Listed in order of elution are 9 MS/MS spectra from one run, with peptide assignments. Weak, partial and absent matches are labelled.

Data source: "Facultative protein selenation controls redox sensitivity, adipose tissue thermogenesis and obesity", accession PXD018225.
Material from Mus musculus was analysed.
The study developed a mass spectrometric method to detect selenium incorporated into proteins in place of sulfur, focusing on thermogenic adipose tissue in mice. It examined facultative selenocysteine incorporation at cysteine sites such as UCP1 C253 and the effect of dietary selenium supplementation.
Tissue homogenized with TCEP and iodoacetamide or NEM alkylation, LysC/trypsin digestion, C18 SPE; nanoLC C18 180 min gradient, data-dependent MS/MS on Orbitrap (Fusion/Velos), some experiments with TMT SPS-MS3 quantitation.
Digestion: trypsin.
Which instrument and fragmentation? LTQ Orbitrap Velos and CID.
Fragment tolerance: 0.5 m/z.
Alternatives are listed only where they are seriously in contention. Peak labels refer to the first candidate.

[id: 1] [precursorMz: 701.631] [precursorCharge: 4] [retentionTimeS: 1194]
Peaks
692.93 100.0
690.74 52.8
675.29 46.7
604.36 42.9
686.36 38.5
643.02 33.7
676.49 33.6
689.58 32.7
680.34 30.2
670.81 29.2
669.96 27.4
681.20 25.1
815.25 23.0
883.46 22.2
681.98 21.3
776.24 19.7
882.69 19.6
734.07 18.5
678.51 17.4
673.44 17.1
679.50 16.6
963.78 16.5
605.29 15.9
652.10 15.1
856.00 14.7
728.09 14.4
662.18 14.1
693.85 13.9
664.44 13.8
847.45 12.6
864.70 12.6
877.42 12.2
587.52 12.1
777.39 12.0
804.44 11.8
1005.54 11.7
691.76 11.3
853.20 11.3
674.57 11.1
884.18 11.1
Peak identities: y2 +C(nem)K(tmt) (604.36), y3 +A (675.29), y4 +T (776.24), y5 +T (877.42), y12(2+) (815.25), b3 or b15(3+) (643.02), y2 isotope (605.29), y4 isotope (777.39)
Ranked matches: {"(tmt)-QRETQSVDRLPSTPTTTAC(nem)K(tmt) as its M+1 isotope": "fair"}
Neutral mass: 2802.495 Da (M+1 peak)

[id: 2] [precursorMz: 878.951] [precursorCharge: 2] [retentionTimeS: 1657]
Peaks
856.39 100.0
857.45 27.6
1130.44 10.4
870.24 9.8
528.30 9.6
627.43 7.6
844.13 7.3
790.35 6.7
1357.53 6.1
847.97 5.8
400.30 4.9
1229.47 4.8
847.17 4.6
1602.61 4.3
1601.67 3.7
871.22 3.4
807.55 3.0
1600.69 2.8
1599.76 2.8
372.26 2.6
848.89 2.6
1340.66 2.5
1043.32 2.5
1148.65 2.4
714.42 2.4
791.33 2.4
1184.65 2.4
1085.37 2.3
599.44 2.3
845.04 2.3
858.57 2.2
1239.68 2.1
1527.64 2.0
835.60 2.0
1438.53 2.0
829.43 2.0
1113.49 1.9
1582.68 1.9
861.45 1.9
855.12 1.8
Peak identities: y9 (1043.32), y10 +S (1130.44), y11 +V (1229.47), y12 +Q (1357.53), b2 +(tmt)-GI (400.30), b3 +Q (528.30), b4 +V (627.43), b5 +S (714.42), b6 +N(deam) (829.43), b13 (1582.68), y10-NH3 (1113.49), y12-NH3 (1340.66), a2 (372.26), a4 (599.44), prec-H2O(2+) (870.24)
Ranked matches: {"(tmt)-GIQVSN(deam)NGPC(nem)LGSR": "tentative", "(tmt)-GIQVSNN(deam)GPC(nem)LGSR": "speculative"}
Neutral mass: 1755.887 Da

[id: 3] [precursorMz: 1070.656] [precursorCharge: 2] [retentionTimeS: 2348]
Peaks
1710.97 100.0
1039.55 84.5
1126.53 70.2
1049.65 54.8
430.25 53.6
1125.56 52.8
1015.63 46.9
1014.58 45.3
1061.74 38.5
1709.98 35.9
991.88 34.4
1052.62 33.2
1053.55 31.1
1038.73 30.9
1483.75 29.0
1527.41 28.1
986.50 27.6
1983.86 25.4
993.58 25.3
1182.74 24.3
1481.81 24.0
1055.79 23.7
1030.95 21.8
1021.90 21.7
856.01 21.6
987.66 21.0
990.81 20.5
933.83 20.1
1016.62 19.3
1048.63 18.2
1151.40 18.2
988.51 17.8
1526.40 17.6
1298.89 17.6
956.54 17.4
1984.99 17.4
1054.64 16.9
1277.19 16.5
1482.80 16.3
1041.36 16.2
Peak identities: y11 (1125.56), y12 +K(tmt) (1482.80), y14 +QV (1709.98), b5 (1014.58), a5 (986.50), y4 or b2 (430.25)
Ranked matches: {"(tmt)-SLQVK(tmt)PSPVLSDGVVR as its M+1 isotope": "fair"}
Neutral mass: 2139.297 Da (M+1 peak)

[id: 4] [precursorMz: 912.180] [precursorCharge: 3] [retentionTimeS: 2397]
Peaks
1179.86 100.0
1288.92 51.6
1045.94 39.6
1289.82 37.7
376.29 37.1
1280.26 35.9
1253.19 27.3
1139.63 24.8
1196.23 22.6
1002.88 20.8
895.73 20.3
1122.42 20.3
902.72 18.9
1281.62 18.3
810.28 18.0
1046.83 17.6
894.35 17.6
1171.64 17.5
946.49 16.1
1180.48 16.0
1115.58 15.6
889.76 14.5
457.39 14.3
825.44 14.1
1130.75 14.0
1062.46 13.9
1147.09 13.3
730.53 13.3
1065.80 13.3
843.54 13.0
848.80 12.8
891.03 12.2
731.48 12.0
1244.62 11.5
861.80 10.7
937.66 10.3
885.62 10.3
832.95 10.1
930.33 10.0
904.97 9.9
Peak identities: y1 +K(tmt) (376.29), y10(2+) (810.28), y13(2+) +SGQ (946.49), y14(2+) +L (1002.88), y16(2+) +WS (1139.63), y17(2+) +L (1196.23), b2 +(tmt)-NL (457.39), b4 +WS (730.53), b5 +L (843.54), b8 +SGQ (1115.58), b16(2+) (1122.42), b17(2+) +D (1179.86), y13-H2O(2+) (937.66), y16-H2O(2+) (1130.75), b5-H2O (825.44)
Ranked matches: {"(tmt)-NLWSLSGQGTN(deam)QQEK(tmt)LDK(tmt)": "speculative", "(tmt)-NLWSLSGQGTNQQEK(tmt)LDK(tmt) as its M+1 isotope": "speculative", "(tmt)-NLWSLSGQGTNQQ(deam)EK(tmt)LDK(tmt)": "speculative", "(tmt)-NLWSLSGQGTNQ(deam)QEK(tmt)LDK(tmt)": "speculative"}
Neutral mass: 2733.518 Da

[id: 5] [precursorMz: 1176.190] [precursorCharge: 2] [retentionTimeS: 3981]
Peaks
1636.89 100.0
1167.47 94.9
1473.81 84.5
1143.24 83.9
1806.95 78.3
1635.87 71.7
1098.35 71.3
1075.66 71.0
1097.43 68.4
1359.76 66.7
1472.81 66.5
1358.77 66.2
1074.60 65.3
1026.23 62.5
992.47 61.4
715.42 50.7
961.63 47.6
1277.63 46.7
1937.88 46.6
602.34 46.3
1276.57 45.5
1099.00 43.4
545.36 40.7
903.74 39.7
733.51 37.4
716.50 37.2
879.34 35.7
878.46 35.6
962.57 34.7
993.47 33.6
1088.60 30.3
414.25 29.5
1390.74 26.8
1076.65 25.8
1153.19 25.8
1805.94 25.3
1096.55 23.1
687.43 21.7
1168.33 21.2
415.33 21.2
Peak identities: y2 +K(tmt)K(tmt) (733.51), y3 +C(nem) (961.63), y4 +L (1074.60), y7 +GQV (1358.77), y8 +N (1472.81), y9 +Y (1635.87), y11 +GL (1805.94), y11(2+) (903.74), b2 +(tmt)-AL (414.25), b3 +M (545.36), b4 +G (602.34), b5 +L (715.42), b6 +Y (878.46), b7 +N (992.47), b10 +GQV (1276.57), a5 (687.43), prec-NH3(2+) (1167.47), y3 isotope (962.57), b7 isotope (993.47), y7 isotope (1359.76)
Ranked matches: {"(tmt)-ALMGLYNGQVLC(nem)K(tmt)K(tmt) as its M+1 isotope": "fair", "(tmt)-ALMGLYN(deam)GQVLC(nem)K(tmt)K(tmt)": "speculative"}
Neutral mass: 2350.365 Da (M+1 peak)

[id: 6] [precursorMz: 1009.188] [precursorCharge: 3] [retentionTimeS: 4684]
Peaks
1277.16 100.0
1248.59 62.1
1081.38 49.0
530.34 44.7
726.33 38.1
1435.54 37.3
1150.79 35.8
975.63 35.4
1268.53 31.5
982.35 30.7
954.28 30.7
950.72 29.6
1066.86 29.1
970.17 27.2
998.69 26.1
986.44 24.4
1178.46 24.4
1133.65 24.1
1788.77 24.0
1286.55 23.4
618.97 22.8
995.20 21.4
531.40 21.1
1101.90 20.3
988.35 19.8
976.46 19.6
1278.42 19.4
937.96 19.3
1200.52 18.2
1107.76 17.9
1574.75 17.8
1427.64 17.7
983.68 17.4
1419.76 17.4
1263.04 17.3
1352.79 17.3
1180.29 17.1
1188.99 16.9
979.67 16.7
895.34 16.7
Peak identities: y3 +PGK(tmt) (530.34), y5 +PV (726.33), y9(2+) (618.97), y14(2+) (954.28), b6 (975.63), b11 (1574.75), b13 +VD (1788.77), b13(2+) (895.34), b19(2+) (1248.59), y3 isotope (531.40), b6 isotope (976.46)
Ranked matches: {"(tmt)-NEPYLEAAC(nem)NDVDRWPAPVPGK(tmt) as its M+1 isotope": "fair"}
Neutral mass: 3024.542 Da (M+1 peak)

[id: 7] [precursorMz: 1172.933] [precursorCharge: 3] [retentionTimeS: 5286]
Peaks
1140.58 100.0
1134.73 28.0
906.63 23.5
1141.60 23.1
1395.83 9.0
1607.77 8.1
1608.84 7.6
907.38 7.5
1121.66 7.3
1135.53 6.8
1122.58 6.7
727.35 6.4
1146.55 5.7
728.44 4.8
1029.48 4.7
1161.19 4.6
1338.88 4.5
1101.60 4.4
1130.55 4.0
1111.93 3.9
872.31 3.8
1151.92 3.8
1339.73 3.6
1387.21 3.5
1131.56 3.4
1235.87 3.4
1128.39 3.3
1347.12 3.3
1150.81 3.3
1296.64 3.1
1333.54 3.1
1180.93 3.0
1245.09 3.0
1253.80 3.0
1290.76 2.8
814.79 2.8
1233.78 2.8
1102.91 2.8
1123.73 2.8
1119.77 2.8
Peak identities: y7 (727.35), y11 (1121.66), y16 (1607.77), b7 (1029.48), b21(2+) (1395.83), y23-H3PO4(2+) (1296.64), b12-H3PO4(2+) (906.63), b19-H3PO4(2+) (1233.78), prec-H3PO4(3+) (1140.58), y16 isotope (1608.84)
Ranked matches: {"(tmt)-DSFTFSDEK(tmt)LNS(ph)PTNSSPALLPSAVTPR": "fair", "(tmt)-DSFTFSDEK(tmt)LNSPTNSS(ph)PALLPSAVTPR": "speculative"}
Neutral mass: 3515.777 Da

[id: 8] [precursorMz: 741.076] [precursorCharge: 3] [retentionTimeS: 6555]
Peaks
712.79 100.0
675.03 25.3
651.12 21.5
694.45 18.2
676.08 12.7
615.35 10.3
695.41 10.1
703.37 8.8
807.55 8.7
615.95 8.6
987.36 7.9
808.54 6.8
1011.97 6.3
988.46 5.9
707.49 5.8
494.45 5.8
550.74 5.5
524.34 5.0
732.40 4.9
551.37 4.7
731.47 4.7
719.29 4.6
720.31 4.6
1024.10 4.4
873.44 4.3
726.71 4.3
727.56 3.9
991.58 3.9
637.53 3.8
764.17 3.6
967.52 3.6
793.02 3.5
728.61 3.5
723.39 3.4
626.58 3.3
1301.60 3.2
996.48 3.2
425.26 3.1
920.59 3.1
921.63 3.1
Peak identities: y3 +HLR (425.26), y4 +V (524.34), y5 +I (637.53), y6 +G (694.45), y7 +L (807.55), y8 +I (920.59), y9 +A (991.58), b4 (731.47), b6 +QQ (987.36), b8(2+) +LE (615.35), b9(2+) +A (651.12), b10(2+) +I (707.49), a4 (703.37), y6 isotope (695.41), b6 isotope (988.46)
Ranked matches: {"(tmt)-GC(nem)SEQQLEAILGIVHLR as its M+1 isotope": "good"}
Elemental formula: C94[13C]4H163N26[15N]O29S
Neutral mass: 2220.206 Da (M+1 peak)

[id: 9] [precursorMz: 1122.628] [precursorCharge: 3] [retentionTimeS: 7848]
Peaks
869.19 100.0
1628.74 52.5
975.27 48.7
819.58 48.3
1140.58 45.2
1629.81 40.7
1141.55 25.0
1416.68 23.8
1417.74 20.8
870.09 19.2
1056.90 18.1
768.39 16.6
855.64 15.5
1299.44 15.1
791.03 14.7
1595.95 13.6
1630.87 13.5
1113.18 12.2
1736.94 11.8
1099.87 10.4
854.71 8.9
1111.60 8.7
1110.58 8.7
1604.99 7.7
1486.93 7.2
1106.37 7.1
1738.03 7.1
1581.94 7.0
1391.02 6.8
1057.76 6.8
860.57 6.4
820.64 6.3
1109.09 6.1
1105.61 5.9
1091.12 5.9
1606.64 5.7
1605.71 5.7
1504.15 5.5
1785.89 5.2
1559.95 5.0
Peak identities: y10 (1140.58), y12 +YI (1416.68), y14 +PD (1628.74), y21(2+) (1299.44), y24(2+) +FLD (1486.93), b4 (768.39), b7 +NLD (1110.58), b10(2+) +K(tmt)LG (819.58), b11 +V (1736.94), b11(2+) (869.19), b13(2+) +PD (975.27), b14(2+) +Y (1056.90), b15(2+) +I (1113.18), b20(2+) (1391.02), b24(2+) (1595.95), y15-H2O(2+) (855.64), b9(2+) or y19(3+) (791.03), y10 isotope (1141.55), y12 isotope (1417.74), y14 isotope (1629.81), b11 isotope (1738.03)
Ranked matches: {"(tmt)-YFLDNLDK(tmt)LGVPDYIPSQQDILLAR as its M+1 isotope": "good"}
Elemental formula: C150[13C]8H248N34[15N]2O44
Neutral mass: 3364.862 Da (M+1 peak)